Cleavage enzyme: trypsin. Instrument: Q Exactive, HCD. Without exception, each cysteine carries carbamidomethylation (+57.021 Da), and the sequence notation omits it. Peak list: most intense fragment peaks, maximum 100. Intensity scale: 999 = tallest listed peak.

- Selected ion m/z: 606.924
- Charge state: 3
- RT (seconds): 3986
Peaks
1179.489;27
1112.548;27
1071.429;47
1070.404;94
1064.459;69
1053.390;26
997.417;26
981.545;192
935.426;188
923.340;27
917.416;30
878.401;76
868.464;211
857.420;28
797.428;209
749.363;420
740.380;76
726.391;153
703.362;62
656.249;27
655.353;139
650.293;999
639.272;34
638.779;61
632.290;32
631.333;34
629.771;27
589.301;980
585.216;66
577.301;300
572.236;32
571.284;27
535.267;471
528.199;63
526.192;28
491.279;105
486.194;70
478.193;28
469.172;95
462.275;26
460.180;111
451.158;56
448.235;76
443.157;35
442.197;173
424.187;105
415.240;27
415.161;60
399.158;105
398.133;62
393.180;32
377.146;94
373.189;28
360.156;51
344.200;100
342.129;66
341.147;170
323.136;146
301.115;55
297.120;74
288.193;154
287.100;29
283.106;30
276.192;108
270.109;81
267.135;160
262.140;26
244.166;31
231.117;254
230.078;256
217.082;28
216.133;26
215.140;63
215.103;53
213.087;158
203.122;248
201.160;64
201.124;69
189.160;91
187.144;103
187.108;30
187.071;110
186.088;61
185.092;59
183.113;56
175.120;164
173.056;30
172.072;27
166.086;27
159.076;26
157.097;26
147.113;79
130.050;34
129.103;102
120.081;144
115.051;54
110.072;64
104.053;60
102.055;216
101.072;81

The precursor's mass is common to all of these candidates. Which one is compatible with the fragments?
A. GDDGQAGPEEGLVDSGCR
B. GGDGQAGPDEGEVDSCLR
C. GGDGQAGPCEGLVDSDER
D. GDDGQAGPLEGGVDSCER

The answer is B.

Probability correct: 99%
Fragment ions:
175.120  y_1
448.235  y_3
535.267  y_4
650.293  y_5
749.363  y_6
878.401  y_7
935.426  y_8
1064.459  y_9
1179.489  y_10
638.779  y_11²⁺
115.051  b_2
230.078  b_3
287.100  b_4
415.161  b_5
486.194  b_6
1070.404  b_12
632.290  y_5-H2O
917.416  y_8-H2O
629.771  y_11-H2O²⁺
398.133  b_5-NH3
469.172  b_6-NH3
526.192  b_7-NH3
923.340  b_11-H2O
1053.390  b_12-NH3
270.109  int(GPD)
301.115  int(DGQ)
341.147  int(AGPD)
342.129  int(PDE)
101.072  immonium Q
102.055  immonium E